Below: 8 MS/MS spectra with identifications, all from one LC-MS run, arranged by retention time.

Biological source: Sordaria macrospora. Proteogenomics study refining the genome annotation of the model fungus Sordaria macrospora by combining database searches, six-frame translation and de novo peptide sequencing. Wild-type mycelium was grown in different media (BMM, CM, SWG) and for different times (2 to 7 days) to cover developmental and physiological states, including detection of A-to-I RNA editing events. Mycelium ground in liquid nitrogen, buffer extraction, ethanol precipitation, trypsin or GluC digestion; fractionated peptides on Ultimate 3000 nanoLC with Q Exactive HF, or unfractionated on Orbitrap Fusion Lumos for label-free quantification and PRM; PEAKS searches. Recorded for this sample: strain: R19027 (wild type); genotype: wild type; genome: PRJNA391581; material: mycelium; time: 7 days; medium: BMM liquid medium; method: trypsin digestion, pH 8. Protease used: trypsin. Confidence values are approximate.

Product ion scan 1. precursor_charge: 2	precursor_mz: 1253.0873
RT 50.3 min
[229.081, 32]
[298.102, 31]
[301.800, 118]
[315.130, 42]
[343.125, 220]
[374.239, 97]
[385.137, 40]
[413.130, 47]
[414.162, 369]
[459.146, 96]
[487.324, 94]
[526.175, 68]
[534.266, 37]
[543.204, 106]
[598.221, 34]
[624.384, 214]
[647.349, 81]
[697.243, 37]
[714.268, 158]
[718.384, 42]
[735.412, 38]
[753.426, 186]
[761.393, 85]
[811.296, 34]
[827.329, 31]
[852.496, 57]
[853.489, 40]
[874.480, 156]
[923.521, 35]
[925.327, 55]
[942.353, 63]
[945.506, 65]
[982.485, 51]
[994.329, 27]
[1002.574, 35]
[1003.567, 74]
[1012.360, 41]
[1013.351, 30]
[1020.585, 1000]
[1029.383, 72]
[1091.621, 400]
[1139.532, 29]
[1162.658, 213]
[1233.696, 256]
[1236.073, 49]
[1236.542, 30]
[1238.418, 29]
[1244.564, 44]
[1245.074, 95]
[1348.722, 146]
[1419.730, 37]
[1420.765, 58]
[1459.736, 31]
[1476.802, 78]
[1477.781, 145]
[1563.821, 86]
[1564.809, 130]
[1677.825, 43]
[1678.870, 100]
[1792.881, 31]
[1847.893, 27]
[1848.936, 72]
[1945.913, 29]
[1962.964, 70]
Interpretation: [+42.0106]-ADNAENGNNSGADAAAPAVEHLNIK (very strong)
Annotation:
[229.081, 32] "b2"
[298.102, 31] "?"
[301.800, 118] "?"
[315.130, 42] "a3"
[343.125, 220] "b3"
[374.239, 97] "y3"
[385.137, 40] "?"
[413.130, 47] "?"
[414.162, 369] "b4"
[459.146, 96] "?"
[487.324, 94] "y4"
[526.175, 68] "b5-17"
[534.266, 37] "int PAVEH"
[543.204, 106] "b5"
[598.221, 34] "?"
[624.384, 214] "y5"
[647.349, 81] "int PAVEHL"
[697.243, 37] "b7-17"
[714.268, 158] "b7"
[718.384, 42] "?"
[735.412, 38] "y6-18"
[753.426, 186] "y6"
[761.393, 85] "?"
[811.296, 34] "?"
[827.329, 31] "?"
[852.496, 57] "y7"
[853.489, 40] "?"
[874.480, 156] "?"
[923.521, 35] "?"
[925.327, 55] "b9-17"
[942.353, 63] "b9"
[945.506, 65] "?"
[982.485, 51] "?"
[994.329, 27] "?"
[1002.574, 35] "y9-18"
[1003.567, 74] "y9-17"
[1012.360, 41] "b10-17"
[1013.351, 30] "?"
[1020.585, 1000] "y9"
[1029.383, 72] "b10"
[1091.621, 400] "y10"
[1139.532, 29] "?"
[1162.658, 213] "y11"
[1233.696, 256] "y12"
[1236.073, 49] "?"
[1236.542, 30] "?"
[1238.418, 29] "?"
[1244.564, 44] "prec-17^2"
[1245.074, 95] "prec-17^2 isotope"
[1348.722, 146] "y13"
[1419.730, 37] "?"
[1420.765, 58] "?"
[1459.736, 31] "?"
[1476.802, 78] "?"
[1477.781, 145] "?"
[1563.821, 86] "y16"
[1564.809, 130] "?"
[1677.825, 43] "?"
[1678.870, 100] "?"
[1792.881, 31] "?"
[1847.893, 27] "?"
[1848.936, 72] "y19"
[1945.913, 29] "?"
[1962.964, 70] "y20"

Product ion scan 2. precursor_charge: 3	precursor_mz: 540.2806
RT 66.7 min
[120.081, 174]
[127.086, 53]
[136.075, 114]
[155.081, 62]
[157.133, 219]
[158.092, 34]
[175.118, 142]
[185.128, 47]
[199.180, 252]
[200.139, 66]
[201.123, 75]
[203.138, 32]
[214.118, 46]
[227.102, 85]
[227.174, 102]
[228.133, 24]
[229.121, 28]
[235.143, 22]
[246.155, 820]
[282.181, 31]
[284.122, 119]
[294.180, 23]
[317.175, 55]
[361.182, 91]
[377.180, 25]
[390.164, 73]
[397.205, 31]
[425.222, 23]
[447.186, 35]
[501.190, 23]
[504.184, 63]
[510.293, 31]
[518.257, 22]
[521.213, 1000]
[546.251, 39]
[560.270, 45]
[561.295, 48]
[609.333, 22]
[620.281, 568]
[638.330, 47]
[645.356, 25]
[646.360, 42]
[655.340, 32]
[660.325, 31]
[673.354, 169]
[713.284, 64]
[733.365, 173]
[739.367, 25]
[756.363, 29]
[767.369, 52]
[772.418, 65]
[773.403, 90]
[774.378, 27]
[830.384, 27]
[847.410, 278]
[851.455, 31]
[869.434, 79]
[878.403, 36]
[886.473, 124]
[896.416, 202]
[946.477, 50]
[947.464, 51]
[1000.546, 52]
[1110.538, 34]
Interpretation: LLGPEYVNLVC[+57.0215]DAR (very strong)
Annotation:
[120.081, 174] "?"
[127.086, 53] "int GP-28"
[136.075, 114] "imm. Y"
[155.081, 62] "int GP"
[157.133, 219] "?"
[158.092, 34] "y1-17"
[175.118, 142] "y1"
[185.128, 47] "?"
[199.180, 252] "a2"
[200.139, 66] "int NL-28"
[201.123, 75] "?"
[203.138, 32] "?"
[214.118, 46] "int VN"
[227.102, 85] "int PE"
[227.174, 102] "b2"
[228.133, 24] "int NL"
[229.121, 28] "?"
[235.143, 22] "?"
[246.155, 820] "y2"
[282.181, 31] "?"
[284.122, 119] "int GPE"
[294.180, 23] "?"
[317.175, 55] "?"
[361.182, 91] "y3"
[377.180, 25] "int YVN"
[390.164, 73] "int PEY"
[397.205, 31] "int LGPE"
[425.222, 23] "?"
[447.186, 35] "int GPEY"
[501.190, 23] "?"
[504.184, 63] "y4-17"
[510.293, 31] "b5"
[518.257, 22] "?"
[521.213, 1000] "y4"
[546.251, 39] "?"
[560.270, 45] "?"
[561.295, 48] "?"
[609.333, 22] "?"
[620.281, 568] "y5"
[638.330, 47] "?"
[645.356, 25] "a6"
[646.360, 42] "?"
[655.340, 32] "b6-18"
[660.325, 31] "?"
[673.354, 169] "b6"
[713.284, 64] "?"
[733.365, 173] "y6"
[739.367, 25] "?"
[756.363, 29] "?"
[767.369, 52] "?"
[772.418, 65] "b7"
[773.403, 90] "?"
[774.378, 27] "?"
[830.384, 27] "y7-17"
[847.410, 278] "y7"
[851.455, 31] "?"
[869.434, 79] "b8-17"
[878.403, 36] "?"
[886.473, 124] "b8"
[896.416, 202] "?"
[946.477, 50] "y8"
[947.464, 51] "?"
[1000.546, 52] "?"
[1110.538, 34] "?"

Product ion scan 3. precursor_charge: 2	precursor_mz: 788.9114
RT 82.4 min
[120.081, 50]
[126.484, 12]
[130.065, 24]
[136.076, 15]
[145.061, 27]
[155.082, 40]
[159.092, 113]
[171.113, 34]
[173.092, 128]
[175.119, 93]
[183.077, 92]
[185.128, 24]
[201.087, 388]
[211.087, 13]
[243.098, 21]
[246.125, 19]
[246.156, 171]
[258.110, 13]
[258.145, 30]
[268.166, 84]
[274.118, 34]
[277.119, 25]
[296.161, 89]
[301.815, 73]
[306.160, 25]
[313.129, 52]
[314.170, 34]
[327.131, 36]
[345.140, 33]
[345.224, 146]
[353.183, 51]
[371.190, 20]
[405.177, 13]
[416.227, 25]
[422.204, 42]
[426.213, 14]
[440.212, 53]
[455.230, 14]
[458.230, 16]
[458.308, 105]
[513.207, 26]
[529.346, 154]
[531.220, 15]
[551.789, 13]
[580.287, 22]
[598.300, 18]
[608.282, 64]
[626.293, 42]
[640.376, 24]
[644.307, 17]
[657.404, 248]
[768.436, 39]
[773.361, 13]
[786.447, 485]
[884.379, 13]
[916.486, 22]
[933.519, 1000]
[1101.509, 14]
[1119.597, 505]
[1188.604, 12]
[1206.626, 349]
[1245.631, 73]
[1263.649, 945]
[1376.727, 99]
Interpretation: EAIGSWFEQALVAR (very strong)
Annotation:
[120.081, 50] "imm. F"
[126.484, 12] "?"
[130.065, 24] "?"
[136.076, 15] "?"
[145.061, 27] "int GS"
[155.082, 40] "?"
[159.092, 113] "imm. W"
[171.113, 34] "int IG"
[173.092, 128] "a2"
[175.119, 93] "y1"
[183.077, 92] "b2-18"
[185.128, 24] "int AI"
[201.087, 388] "b2"
[211.087, 13] "?"
[243.098, 21] "?"
[246.125, 19] "int SW-28"
[246.156, 171] "y2"
[258.110, 13] "int EQ"
[258.145, 30] "int IGS"
[268.166, 84] "?"
[274.118, 34] "int SW"
[277.119, 25] "int FE"
[296.161, 89] "b3-18"
[301.815, 73] "?"
[306.160, 25] "?"
[313.129, 52] "?"
[314.170, 34] "b3"
[327.131, 36] "?"
[345.140, 33] "?"
[345.224, 146] "y3"
[353.183, 51] "b4-18"
[371.190, 20] "b4"
[405.177, 13] "int FEQ"
[416.227, 25] "?"
[422.204, 42] "?"
[426.213, 14] "?"
[440.212, 53] "b5-18"
[455.230, 14] "?"
[458.230, 16] "b5"
[458.308, 105] "y4"
[513.207, 26] "?"
[529.346, 154] "y5"
[531.220, 15] "?"
[551.789, 13] "y9-17^2"
[580.287, 22] "?"
[598.300, 18] "?"
[608.282, 64] "?"
[626.293, 42] "b6-18"
[640.376, 24] "y6-17"
[644.307, 17] "b6"
[657.404, 248] "y6"
[768.436, 39] "y7-18"
[773.361, 13] "b7-18"
[786.447, 485] "y7"
[884.379, 13] "?"
[916.486, 22] "y8-17"
[933.519, 1000] "y8"
[1101.509, 14] "b10-18"
[1119.597, 505] "y9"
[1188.604, 12] "y10-18"
[1206.626, 349] "y10"
[1245.631, 73] "y11-18"
[1263.649, 945] "y11"
[1376.727, 99] "y12"

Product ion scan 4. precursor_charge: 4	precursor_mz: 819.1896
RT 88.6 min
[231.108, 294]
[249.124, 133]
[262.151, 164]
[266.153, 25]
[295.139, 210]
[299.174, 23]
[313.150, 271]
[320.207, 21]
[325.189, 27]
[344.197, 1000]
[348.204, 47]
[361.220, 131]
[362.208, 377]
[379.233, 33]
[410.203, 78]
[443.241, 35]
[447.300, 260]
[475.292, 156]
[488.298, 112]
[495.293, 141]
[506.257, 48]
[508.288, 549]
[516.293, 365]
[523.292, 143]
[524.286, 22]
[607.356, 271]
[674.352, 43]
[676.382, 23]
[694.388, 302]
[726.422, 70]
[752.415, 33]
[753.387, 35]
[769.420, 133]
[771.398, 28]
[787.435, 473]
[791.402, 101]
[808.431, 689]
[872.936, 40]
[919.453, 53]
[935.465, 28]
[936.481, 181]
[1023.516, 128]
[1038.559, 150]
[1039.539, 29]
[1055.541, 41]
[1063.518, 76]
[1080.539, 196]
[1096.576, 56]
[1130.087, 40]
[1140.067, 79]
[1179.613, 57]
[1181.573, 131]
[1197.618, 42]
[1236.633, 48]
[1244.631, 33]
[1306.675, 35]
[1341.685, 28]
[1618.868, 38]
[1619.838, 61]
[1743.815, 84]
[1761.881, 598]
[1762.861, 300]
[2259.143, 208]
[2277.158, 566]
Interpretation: FTLIPTNPLPAPLHPPSDLATGSQNSVFVSR (very strong)
Annotation:
[231.108, 294] "?"
[249.124, 133] "b2"
[262.151, 164] "y2"
[266.153, 25] "?"
[295.139, 210] "int PTN-18"
[299.174, 23] "?"
[313.150, 271] "int PTN"
[320.207, 21] "?"
[325.189, 27] "int NPL"
[344.197, 1000] "b3-18"
[348.204, 47] "int PLH"
[361.220, 131] "y3"
[362.208, 377] "b3"
[379.233, 33] "int PLPA"
[410.203, 78] "int PTNP"
[443.241, 35] "?"
[447.300, 260] "a4"
[475.292, 156] "b4"
[488.298, 112] "?"
[495.293, 141] "?"
[506.257, 48] "?"
[508.288, 549] "y4"
[516.293, 365] "int PAPLH"
[523.292, 143] "?"
[524.286, 22] "?"
[607.356, 271] "y5"
[674.352, 43] "y13-18^2"
[676.382, 23] "y6-18"
[694.388, 302] "y6"
[726.422, 70] "?"
[752.415, 33] "?"
[753.387, 35] "?"
[769.420, 133] "b7-18"
[771.398, 28] "?"
[787.435, 473] "b7"
[791.402, 101] "y7-17"
[808.431, 689] "y7"
[872.936, 40] "y17-17^2"
[919.453, 53] "?"
[935.465, 28] "?"
[936.481, 181] "y8"
[1023.516, 128] "y9"
[1038.559, 150] "b20-17^2"
[1039.539, 29] "?"
[1055.541, 41] "?"
[1063.518, 76] "y10-17"
[1080.539, 196] "y10"
[1096.576, 56] "?"
[1130.087, 40] "y22-18^2"
[1140.067, 79] "?"
[1179.613, 57] "?"
[1181.573, 131] "?"
[1197.618, 42] "?"
[1236.633, 48] "?"
[1244.631, 33] "?"
[1306.675, 35] "?"
[1341.685, 28] "?"
[1618.868, 38] "?"
[1619.838, 61] "?"
[1743.815, 84] "?"
[1761.881, 598] "y17"
[1762.861, 300] "?"
[2259.143, 208] "y22-18"
[2277.158, 566] "y22"

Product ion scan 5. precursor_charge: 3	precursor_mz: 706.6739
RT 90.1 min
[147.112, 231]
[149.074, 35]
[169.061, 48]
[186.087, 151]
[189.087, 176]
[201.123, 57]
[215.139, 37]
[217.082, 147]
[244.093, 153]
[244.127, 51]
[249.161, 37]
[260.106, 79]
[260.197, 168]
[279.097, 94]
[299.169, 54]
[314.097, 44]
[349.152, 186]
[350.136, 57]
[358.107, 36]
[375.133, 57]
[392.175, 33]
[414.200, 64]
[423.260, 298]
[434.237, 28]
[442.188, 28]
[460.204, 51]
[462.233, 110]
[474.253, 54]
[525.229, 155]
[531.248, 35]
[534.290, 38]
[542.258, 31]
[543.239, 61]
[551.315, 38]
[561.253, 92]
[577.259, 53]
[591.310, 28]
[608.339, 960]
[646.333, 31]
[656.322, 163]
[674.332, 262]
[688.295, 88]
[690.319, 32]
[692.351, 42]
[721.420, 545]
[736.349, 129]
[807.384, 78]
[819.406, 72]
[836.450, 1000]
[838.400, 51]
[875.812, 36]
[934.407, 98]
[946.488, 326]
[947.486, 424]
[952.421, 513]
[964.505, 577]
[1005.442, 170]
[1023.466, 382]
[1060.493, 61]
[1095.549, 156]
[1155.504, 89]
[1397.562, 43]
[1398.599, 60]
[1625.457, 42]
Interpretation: DTDKTLYDAMQDIGQYLK (very strong)
Annotation:
[147.112, 231] "y1"
[149.074, 35] "?"
[169.061, 48] "?"
[186.087, 151] "int GQ"
[189.087, 176] "a2"
[201.123, 57] "?"
[215.139, 37] "int TL"
[217.082, 147] "b2"
[244.093, 153] "int QD"
[244.127, 51] "int DK"
[249.161, 37] "?"
[260.106, 79] "int MQ"
[260.197, 168] "y2"
[279.097, 94] "int YD"
[299.169, 54] "int IGQ"
[314.097, 44] "b3-18"
[349.152, 186] "int GQY"
[350.136, 57] "int YDA"
[358.107, 36] "?"
[375.133, 57] "int MQD"
[392.175, 33] "?"
[414.200, 64] "int QDIG"
[423.260, 298] "y3"
[434.237, 28] "?"
[442.188, 28] "b4-18"
[460.204, 51] "b4"
[462.233, 110] "int IGQY"
[474.253, 54] "y8-17^2"
[525.229, 155] "?"
[531.248, 35] "?"
[534.290, 38] "y4-17"
[542.258, 31] "?"
[543.239, 61] "b5-18"
[551.315, 38] "y4"
[561.253, 92] "b5"
[577.259, 53] "?"
[591.310, 28] "y5-17"
[608.339, 960] "y5"
[646.333, 31] "?"
[656.322, 163] "b6-18"
[674.332, 262] "b6"
[688.295, 88] "?"
[690.319, 32] "?"
[692.351, 42] "?"
[721.420, 545] "y6"
[736.349, 129] "?"
[807.384, 78] "?"
[819.406, 72] "?"
[836.450, 1000] "y7"
[838.400, 51] "?"
[875.812, 36] "?"
[934.407, 98] "b8-18"
[946.488, 326] "y8-18"
[947.486, 424] "y8-17"
[952.421, 513] "b8"
[964.505, 577] "y8"
[1005.442, 170] "b9-18"
[1023.466, 382] "b9"
[1060.493, 61] "?"
[1095.549, 156] "y9"
[1155.504, 89] "?"
[1397.562, 43] "b12"
[1398.599, 60] "?"
[1625.457, 42] "?"

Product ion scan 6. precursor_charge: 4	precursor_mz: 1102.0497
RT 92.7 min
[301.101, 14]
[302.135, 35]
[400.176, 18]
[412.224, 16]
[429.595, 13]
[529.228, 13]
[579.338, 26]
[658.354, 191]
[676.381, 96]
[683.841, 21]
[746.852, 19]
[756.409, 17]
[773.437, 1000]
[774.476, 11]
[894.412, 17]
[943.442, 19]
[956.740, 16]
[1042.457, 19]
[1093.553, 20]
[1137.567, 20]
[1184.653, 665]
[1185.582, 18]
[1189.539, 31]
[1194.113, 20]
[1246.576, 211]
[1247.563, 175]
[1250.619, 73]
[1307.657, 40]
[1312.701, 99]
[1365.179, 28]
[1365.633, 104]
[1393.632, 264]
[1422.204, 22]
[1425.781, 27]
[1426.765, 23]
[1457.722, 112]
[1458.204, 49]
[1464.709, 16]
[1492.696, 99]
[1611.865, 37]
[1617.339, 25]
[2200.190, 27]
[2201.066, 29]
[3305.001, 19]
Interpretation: SVDVTRPSMESGFVANDIDLASQSTWWLQPNSLPPPLHGR (strong)
Annotation:
[301.101, 14] "?"
[302.135, 35] "b3"
[400.176, 18] "?"
[412.224, 16] "?"
[429.595, 13] "?"
[529.228, 13] "?"
[579.338, 26] "y5"
[658.354, 191] "b6"
[676.381, 96] "y6"
[683.841, 21] "?"
[746.852, 19] "b14^2"
[756.409, 17] "y7-17"
[773.437, 1000] "y7"
[774.476, 11] "?"
[894.412, 17] "?"
[943.442, 19] "?"
[956.740, 16] "?"
[1042.457, 19] "?"
[1093.553, 20] "?"
[1137.567, 20] "?"
[1184.653, 665] "y11"
[1185.582, 18] "?"
[1189.539, 31] "b11"
[1194.113, 20] "?"
[1246.576, 211] "b12"
[1247.563, 175] "?"
[1250.619, 73] "y22^2"
[1307.657, 40] "?"
[1312.701, 99] "y12"
[1365.179, 28] "?"
[1365.633, 104] "a13"
[1393.632, 264] "b13"
[1422.204, 22] "?"
[1425.781, 27] "y13"
[1426.765, 23] "?"
[1457.722, 112] "?"
[1458.204, 49] "?"
[1464.709, 16] "a14"
[1492.696, 99] "b14"
[1611.865, 37] "y14"
[1617.339, 25] "?"
[2200.190, 27] "?"
[2201.066, 29] "?"
[3305.001, 19] "?"

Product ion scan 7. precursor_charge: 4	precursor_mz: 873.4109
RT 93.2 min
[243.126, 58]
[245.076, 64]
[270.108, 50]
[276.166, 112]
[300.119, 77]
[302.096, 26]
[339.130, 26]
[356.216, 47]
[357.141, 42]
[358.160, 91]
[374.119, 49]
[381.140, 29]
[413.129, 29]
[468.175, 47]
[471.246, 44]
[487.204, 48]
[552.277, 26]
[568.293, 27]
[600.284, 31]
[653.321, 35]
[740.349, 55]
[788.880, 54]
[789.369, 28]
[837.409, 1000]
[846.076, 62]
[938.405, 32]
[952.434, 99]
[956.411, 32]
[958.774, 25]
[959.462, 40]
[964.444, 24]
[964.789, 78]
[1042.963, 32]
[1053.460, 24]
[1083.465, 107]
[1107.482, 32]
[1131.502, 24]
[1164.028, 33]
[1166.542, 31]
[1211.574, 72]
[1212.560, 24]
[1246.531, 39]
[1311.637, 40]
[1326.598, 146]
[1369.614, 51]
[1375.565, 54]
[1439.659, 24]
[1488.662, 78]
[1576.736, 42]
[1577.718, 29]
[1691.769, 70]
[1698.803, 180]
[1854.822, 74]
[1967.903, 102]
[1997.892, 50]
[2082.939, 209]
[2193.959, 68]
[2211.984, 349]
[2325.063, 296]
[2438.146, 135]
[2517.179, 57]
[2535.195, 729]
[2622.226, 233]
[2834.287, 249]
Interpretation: ILEDEGPDSPLLEDLYDHIDKMDPSTFETR (very strong)
Annotation:
[243.126, 58] "?"
[245.076, 64] "int ED"
[270.108, 50] "int GPD"
[276.166, 112] "y2"
[300.119, 77] "int PDS"
[302.096, 26] "int DEG"
[339.130, 26] "?"
[356.216, 47] "b3"
[357.141, 42] "int GPDS"
[358.160, 91] "int LED"
[374.119, 49] "int EDE"
[381.140, 29] "?"
[413.129, 29] "?"
[468.175, 47] "?"
[471.246, 44] "b4"
[487.204, 48] "int LEDE"
[552.277, 26] "y4"
[568.293, 27] "int PLLED"
[600.284, 31] "b5"
[653.321, 35] "y5"
[740.349, 55] "y6"
[788.880, 54] "y13^2"
[789.369, 28] "?"
[837.409, 1000] "y7"
[846.076, 62] "?"
[938.405, 32] "b9-18"
[952.434, 99] "y8"
[956.411, 32] "b9"
[958.774, 25] "?"
[959.462, 40] "?"
[964.444, 24] "y25^3"
[964.789, 78] "?"
[1042.963, 32] "?"
[1053.460, 24] "b10"
[1083.465, 107] "y9"
[1107.482, 32] "?"
[1131.502, 24] "?"
[1164.028, 33] "?"
[1166.542, 31] "b11"
[1211.574, 72] "y10"
[1212.560, 24] "?"
[1246.531, 39] "?"
[1311.637, 40] "y22^2"
[1326.598, 146] "y11"
[1369.614, 51] "?"
[1375.565, 54] "?"
[1439.659, 24] "y12"
[1488.662, 78] "?"
[1576.736, 42] "y13"
[1577.718, 29] "?"
[1691.769, 70] "y14"
[1698.803, 180] "?"
[1854.822, 74] "y15"
[1967.903, 102] "y16"
[1997.892, 50] "?"
[2082.939, 209] "y17"
[2193.959, 68] "y18-18"
[2211.984, 349] "y18"
[2325.063, 296] "y19"
[2438.146, 135] "y20"
[2517.179, 57] "y21-18"
[2535.195, 729] "y21"
[2622.226, 233] "y22"
[2834.287, 249] "y24"

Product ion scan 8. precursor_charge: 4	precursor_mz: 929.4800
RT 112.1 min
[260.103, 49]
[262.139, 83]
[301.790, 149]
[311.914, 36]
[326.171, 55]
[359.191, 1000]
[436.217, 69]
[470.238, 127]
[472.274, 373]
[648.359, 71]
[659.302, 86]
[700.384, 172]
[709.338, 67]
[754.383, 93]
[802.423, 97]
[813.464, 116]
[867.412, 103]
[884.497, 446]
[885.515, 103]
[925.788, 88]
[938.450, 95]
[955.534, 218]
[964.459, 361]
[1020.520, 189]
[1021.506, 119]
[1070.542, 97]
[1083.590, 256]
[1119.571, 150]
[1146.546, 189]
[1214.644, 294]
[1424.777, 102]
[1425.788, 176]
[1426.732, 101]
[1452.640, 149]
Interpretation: IEGQSSGLSAYKDDPLAAATSLDPLMQAALEVIPDK (strong)
Annotation:
[260.103, 49] "int MQ"
[262.139, 83] "y2"
[301.790, 149] "?"
[311.914, 36] "?"
[326.171, 55] "int DPL"
[359.191, 1000] "y3"
[436.217, 69] "?"
[470.238, 127] "int PLMQ"
[472.274, 373] "y4"
[648.359, 71] "?"
[659.302, 86] "b7"
[700.384, 172] "y6"
[709.338, 67] "?"
[754.383, 93] "b8-18"
[802.423, 97] "?"
[813.464, 116] "y7"
[867.412, 103] "?"
[884.497, 446] "y8"
[885.515, 103] "?"
[925.788, 88] "?"
[938.450, 95] "?"
[955.534, 218] "y9"
[964.459, 361] "?"
[1020.520, 189] "?"
[1021.506, 119] "?"
[1070.542, 97] "?"
[1083.590, 256] "y10"
[1119.571, 150] "?"
[1146.546, 189] "?"
[1214.644, 294] "y11"
[1424.777, 102] "y13"
[1425.788, 176] "y13 isotope"
[1426.732, 101] "?"
[1452.640, 149] "?"